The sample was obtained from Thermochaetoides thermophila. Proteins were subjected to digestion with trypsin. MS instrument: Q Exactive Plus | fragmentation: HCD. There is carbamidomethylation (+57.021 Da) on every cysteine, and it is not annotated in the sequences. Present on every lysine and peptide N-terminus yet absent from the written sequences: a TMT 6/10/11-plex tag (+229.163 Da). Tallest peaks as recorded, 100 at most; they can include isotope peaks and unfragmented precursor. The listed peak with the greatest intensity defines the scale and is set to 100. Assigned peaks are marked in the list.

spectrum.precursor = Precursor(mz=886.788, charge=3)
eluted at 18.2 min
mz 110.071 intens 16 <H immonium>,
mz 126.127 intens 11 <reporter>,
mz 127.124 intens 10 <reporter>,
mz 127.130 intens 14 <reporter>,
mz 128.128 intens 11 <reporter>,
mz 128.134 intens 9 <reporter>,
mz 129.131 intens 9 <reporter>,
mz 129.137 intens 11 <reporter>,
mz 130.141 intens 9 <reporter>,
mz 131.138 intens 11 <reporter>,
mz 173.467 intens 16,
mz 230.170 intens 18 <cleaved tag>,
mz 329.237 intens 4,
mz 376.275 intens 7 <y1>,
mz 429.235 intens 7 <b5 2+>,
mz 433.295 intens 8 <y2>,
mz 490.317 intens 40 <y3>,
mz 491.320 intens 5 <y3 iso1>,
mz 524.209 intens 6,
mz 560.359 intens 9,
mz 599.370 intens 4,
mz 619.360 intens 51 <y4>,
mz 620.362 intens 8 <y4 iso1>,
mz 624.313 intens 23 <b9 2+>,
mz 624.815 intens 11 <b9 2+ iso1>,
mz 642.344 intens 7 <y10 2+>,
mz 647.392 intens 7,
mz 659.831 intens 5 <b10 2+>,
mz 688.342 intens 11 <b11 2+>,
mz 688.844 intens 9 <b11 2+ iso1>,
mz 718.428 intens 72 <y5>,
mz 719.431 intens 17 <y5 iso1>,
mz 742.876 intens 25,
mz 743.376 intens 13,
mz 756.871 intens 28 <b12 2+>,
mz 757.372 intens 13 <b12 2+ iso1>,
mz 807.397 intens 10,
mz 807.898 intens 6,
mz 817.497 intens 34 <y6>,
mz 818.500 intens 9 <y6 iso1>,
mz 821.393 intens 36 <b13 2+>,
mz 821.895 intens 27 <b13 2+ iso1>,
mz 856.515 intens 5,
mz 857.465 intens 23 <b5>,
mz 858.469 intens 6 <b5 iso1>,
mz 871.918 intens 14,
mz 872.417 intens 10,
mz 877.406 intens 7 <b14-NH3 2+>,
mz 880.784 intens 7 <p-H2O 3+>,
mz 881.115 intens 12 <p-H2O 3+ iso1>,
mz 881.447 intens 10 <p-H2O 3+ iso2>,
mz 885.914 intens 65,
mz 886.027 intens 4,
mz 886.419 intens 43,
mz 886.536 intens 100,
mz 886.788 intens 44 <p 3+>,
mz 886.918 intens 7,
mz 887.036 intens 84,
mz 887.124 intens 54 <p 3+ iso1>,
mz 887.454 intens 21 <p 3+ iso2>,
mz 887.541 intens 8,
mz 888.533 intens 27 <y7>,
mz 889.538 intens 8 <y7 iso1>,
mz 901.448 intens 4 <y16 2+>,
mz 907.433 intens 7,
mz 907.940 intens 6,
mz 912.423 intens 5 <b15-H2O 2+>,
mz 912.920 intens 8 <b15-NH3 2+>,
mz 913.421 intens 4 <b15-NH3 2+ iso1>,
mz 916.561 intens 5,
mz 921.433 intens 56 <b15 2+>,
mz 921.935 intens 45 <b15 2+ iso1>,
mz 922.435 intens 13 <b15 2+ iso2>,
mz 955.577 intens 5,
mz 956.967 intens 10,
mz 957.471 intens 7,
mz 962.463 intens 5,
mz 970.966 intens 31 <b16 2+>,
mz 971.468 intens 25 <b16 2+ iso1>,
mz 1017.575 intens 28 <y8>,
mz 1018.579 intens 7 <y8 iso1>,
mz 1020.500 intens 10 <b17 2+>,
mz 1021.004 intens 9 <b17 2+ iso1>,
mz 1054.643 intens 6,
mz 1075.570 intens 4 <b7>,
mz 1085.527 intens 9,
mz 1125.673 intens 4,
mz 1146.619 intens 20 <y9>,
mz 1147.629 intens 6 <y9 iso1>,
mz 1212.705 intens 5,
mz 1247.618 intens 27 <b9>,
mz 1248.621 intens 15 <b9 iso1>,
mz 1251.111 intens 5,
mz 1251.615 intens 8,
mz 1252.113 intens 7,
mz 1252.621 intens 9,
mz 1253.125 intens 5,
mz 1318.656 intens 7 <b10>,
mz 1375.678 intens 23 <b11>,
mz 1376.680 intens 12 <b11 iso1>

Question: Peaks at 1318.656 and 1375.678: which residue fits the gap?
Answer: The difference is 57.022, which corresponds to glycine (G), residue mass 57.021.

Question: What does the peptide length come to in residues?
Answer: It contains 21 residues.

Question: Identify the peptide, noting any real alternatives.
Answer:
1) RLNEDFAGDAGHEEAVVEGGK (prob. 0.99)
Likely co-fragmented peptide: VAGAATGVVVASPSK [z=2] - 560.359 -> y3, 599.370 -> b5, 647.392 -> y4, 916.561 -> y7, 955.577 -> b9, 1054.643 -> b10, 1125.673 -> b11, 1212.705 -> b12